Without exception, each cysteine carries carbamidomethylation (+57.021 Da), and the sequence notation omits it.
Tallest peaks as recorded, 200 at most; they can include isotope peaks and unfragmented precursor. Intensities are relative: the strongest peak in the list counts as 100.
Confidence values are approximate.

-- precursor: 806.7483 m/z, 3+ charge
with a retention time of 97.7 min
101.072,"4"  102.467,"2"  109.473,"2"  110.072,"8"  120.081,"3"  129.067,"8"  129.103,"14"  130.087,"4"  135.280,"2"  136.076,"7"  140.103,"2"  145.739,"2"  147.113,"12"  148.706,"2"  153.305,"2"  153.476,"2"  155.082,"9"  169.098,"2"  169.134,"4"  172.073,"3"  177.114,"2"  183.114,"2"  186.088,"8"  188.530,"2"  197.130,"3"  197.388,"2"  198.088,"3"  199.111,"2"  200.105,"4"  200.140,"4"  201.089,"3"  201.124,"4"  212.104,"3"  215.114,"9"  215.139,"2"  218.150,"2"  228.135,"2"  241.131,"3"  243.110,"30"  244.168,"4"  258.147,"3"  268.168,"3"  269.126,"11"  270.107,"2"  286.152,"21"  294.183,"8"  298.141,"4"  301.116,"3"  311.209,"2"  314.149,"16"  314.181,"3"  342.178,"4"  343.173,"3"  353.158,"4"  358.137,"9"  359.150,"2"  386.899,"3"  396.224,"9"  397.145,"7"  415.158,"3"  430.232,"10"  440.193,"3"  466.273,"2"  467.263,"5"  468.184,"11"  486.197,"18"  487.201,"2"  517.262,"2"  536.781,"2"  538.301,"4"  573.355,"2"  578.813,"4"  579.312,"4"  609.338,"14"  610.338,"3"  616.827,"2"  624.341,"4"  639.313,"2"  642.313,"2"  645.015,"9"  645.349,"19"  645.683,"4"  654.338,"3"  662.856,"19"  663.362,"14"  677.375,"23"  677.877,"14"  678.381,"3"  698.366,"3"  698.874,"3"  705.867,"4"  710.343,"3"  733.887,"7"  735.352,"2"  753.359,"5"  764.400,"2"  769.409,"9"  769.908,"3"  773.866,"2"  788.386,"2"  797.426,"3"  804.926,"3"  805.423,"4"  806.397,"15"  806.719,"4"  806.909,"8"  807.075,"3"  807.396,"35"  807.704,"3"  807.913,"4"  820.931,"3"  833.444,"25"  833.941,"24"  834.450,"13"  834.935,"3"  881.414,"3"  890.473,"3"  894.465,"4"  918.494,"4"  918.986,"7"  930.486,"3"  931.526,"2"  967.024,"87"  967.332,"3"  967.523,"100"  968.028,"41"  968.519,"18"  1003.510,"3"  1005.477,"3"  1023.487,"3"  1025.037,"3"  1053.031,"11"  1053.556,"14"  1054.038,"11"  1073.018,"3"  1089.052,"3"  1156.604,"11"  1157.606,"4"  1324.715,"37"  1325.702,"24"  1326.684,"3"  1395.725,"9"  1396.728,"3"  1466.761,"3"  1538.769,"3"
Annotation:
a2: 101.072
imm H: 110.072
imm F: 120.081
b2: 129.067
y1-H2O: 129.103
y1-NH3: 130.087
y1: 147.113
internal PG: 155.082
internal AP: 169.098
internal GGG: 172.073
b3: 186.088
internal GAA: 200.105
a4: 215.114
internal GLG: 228.135
b4: 243.110
internal PGL: 268.168
internal GDP: 270.107
a5: 286.152
y2: 294.183
internal APE: 298.141
internal GAGD: 301.116
b5: 314.149
b6-H2O: 353.158
internal PGLGA: 396.224
internal PGLGAA: 467.263
b7-H2O: 468.184
b7: 486.197
b7 M+1: 487.201
y9++: 578.813
y9++ M+1: 579.312
y11-NH3++: 654.338
y11++: 662.856
y11++ M+1: 663.362
y12++: 698.366
y13++: 733.887
b10-H2O: 735.352
b10: 753.359
y14++: 769.409
y14++ M+1: 769.908
y15++: 804.926
y15++ M+1: 805.423
y16++: 833.444
y16++ M+1: 833.941
y16++ M+2: 834.450
b12: 881.414
y18++: 918.494
y19++: 967.024
y19++ M+1: 967.523
y19++ M+2: 968.028
b14-H2O: 1005.477
b14: 1023.487
y21++: 1053.031
b24-H2O++: 1054.038
y9: 1156.604
y9 M+1: 1157.606
y11: 1324.715
y12: 1395.725
y12 M+1: 1396.728
y13: 1466.761
Proposed sequence: AGGGAGDPGLGAAAAPAPETREHLFK
Estimated probability: 0.99
Modifications: none
Elemental formula: C105H164N32O34
Calculated mass: 2417.2088 Da
Precursor mass error: +5.9 ppm
Matched intensity: 62%
Protein's organism: Homo sapiens
Measured neutral mass: 2417.223 Da
Stretches of unproven order: A1-G2, G6-D7, G9-L10, P16-A17, P18-L24

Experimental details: Source organism: Homo sapiens. Experimental condition: method: Q Exactive, LC-MS/MS. Proteins were subjected to digestion with trypsin. Ion dissociation was performed by HCD.